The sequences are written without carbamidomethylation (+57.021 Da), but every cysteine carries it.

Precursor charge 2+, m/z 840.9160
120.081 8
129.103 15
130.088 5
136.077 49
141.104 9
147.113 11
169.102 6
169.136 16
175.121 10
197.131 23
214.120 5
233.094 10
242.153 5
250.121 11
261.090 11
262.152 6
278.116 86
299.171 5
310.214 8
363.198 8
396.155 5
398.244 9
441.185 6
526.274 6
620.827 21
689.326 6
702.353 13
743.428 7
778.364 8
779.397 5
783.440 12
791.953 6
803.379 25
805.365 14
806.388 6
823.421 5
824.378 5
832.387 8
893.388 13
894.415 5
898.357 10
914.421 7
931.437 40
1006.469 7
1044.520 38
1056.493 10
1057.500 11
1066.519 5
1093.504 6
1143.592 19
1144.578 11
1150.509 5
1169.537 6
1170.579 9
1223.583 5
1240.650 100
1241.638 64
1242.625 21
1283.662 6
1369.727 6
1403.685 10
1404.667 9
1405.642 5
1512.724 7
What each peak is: 136.077 -> Imm-Y, 169.136 -> int PV-CO, 175.121 -> y1, 197.131 -> int PV, 242.153 -> int IQ, 250.121 -> a2, 261.090 -> b2-NH3, 262.152 -> y2, 278.116 -> b2, 310.214 -> int PVI, 363.198 -> y3, 441.185 -> b3, 526.274 -> y4, 620.827 -> y10^2, 689.326 -> y5, 702.353 -> y11^2, 803.379 -> y6, 832.387 -> p-NH3^2, 914.421 -> y7-NH3, 931.437 -> y7, 1044.520 -> y8, 1143.592 -> y9, 1240.650 -> y10, 1403.685 -> y11
Candidates:
* YNYPVIQNYYTSR, 99%
PTMs: none
Formula: C78H109N19O23
Precursor mass error: +13.7 ppm
Explained intensity: 59%
Backbone bonds with an ion: 11 of 12
Species: Homo sapiens
Specificity: one end was not made by the enzyme
Residues whose order the peaks leave open: Y1-N2

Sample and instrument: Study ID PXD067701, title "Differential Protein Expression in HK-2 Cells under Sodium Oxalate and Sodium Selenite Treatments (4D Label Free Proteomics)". The biological source of the sample is Homo sapiens. The enzyme used for digestion was trypsin. Instrument: Q Exactive; fragmentation: HCD.